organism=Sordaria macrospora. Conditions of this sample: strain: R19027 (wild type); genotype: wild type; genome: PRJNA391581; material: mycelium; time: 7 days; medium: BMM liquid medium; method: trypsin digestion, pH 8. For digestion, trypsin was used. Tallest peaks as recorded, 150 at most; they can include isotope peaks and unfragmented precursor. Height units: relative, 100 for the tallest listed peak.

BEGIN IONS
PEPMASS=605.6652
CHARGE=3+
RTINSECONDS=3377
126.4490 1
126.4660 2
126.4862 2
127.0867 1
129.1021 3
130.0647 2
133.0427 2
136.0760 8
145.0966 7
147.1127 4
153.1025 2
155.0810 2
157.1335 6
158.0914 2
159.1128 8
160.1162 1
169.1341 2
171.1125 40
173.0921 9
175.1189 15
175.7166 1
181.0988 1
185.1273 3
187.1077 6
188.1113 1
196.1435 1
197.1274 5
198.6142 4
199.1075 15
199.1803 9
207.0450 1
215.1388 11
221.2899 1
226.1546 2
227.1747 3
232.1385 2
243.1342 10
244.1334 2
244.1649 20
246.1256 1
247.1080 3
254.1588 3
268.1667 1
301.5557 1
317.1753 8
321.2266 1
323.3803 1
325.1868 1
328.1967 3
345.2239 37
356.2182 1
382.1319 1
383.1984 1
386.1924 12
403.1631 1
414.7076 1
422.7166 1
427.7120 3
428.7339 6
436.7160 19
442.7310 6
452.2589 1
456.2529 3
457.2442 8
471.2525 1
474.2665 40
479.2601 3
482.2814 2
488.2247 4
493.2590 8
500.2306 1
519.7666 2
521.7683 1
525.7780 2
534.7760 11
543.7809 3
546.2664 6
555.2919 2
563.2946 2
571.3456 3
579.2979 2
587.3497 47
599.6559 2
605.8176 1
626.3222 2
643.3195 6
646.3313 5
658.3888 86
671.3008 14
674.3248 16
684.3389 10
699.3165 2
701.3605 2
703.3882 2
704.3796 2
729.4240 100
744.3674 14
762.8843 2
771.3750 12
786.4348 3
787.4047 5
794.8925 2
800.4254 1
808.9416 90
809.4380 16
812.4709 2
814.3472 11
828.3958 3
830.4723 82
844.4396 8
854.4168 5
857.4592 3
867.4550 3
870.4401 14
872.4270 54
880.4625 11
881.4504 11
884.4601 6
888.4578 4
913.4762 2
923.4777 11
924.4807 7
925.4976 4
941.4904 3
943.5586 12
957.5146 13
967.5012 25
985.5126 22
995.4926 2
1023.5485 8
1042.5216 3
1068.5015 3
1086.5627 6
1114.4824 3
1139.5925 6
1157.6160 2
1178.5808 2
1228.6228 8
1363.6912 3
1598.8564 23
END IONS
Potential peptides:
1) TPPRYEQLTAAIEGIR, probability 0.99
Mods: none | Error: +2.8 ppm | Share of listed intensity explained: 74% | Taxon: Sordaria macrospora | Precursor neutral mass: 1813.974 Da
Interpreted peaks:
Imm-Y: 136.0760
internal TA-CO: 145.0966
internal TA-H2O: 155.0810
internal AI-CO: 157.1335
y1-NH3: 158.0914
a2: 171.1125
internal TA: 173.0921
y1: 175.1189
b2-H2O: 181.0988
internal AI: 185.1273
internal LT-H2O: 197.1274
b2: 199.1075
internal LT: 215.1388
internal IE: 243.1342
internal PR: 254.1588
a3: 268.1667
y3-NH3: 328.1967
y3: 345.2239
b7-H2O++: 427.7120
b7++: 436.7160
b4: 452.2589
y4-H2O: 456.2529
y4-NH3: 457.2442
y4: 474.2665
b8++: 493.2590
b9-H2O++: 534.7760
b9++: 543.7809
internal PRYE: 546.2664
b10++: 579.2979
y5: 587.3497
parent-H2O+++: 599.6559
internal PPRYE: 643.3195
y6: 658.3888
internal PRYEQ: 674.3248
y7: 729.4240
b6: 744.3674
internal PPRYEQ: 771.3750
internal PRYEQL: 787.4047
y14-NH3++: 800.4254
y14++: 808.9416
y14++ isotope: 809.4380
y8: 830.4723
b7-H2O: 854.4168
y15++: 857.4592
b7: 872.4270
y9: 943.5586
a8: 957.5146
b8-H2O: 967.5012
b8: 985.5126
b9: 1086.5627
b10-H2O: 1139.5925
b11: 1228.6228
y14-H2O: 1598.8564